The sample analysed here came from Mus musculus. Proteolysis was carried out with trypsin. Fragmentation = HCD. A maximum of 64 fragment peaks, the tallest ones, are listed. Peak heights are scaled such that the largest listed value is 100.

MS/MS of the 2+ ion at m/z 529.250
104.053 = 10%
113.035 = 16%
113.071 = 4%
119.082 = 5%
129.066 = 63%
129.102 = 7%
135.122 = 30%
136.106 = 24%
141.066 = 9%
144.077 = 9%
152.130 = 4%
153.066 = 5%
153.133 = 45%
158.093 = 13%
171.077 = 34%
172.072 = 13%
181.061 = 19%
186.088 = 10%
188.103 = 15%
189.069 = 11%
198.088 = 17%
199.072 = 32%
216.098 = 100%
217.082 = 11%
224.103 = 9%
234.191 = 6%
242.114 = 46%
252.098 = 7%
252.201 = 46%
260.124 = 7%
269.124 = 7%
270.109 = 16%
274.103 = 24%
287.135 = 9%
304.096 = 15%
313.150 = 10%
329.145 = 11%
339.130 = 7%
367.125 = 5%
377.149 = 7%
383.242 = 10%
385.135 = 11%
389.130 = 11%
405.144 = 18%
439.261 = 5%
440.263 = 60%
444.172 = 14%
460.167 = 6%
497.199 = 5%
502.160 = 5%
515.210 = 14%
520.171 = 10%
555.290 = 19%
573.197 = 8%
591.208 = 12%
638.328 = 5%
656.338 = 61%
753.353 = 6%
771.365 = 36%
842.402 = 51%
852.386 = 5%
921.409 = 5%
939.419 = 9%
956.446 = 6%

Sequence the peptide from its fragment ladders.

Neutral mass 1056.485 Da (precursor m/z 529.250, 2+).

Series: y; read from: C-terminus; start: water plus a proton (19.018):
y1 153.133: +134.115 = K(+6.02)
y2 252.201: +99.068 = V
y3 383.242: +131.041 = M
y4 440.263: +57.021 = G
y5 555.290: +115.027 = D
y6 656.338: +101.048 = T
y7 771.365: +115.027 = D
y8 842.402: +71.037 = A
y9 956.446: +114.044 = N
From the end of the y ladder to the whole peptide (MH+): 101.05 = T

b ions in order from the N-terminus, measured from a proton (1.007):
b2 216.098: +215.091 = a gap that could be N + T, or Q + S
b3 287.135: +71.037 = A

The spectrum matches TNADTDGMVK[Label:13C(6)], whose calculated mass is 1056.485 Da.

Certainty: high
Peak labels: immonium M = 104.05; y1-H2O = 135.12; y1-NH3 = 136.11; y1 = 153.13; internal-NA-CO = 158.09; internal-NA = 186.09; a2 = 188.10; internal-GM = 189.07; b2-H2O = 198.09; b2-NH3 = 199.07; b2 = 216.10; internal-DT = 217.08; y2-H2O = 234.19; y2 = 252.20; b3-H2O = 269.12; b3-NH3 = 270.11; internal-TDG = 274.10; b3 = 287.14; internal-DGM = 304.10; y3 = 383.24; b4-NH3 = 385.14; internal-DTDG = 389.13; internal-TDGM = 405.14; y4 = 440.26; y5 = 555.29; y6-H2O = 638.33; y6 = 656.34; y7-H2O = 753.35; y7 = 771.37; y8 = 842.40; y9-NH3 = 939.42; y9 = 956.45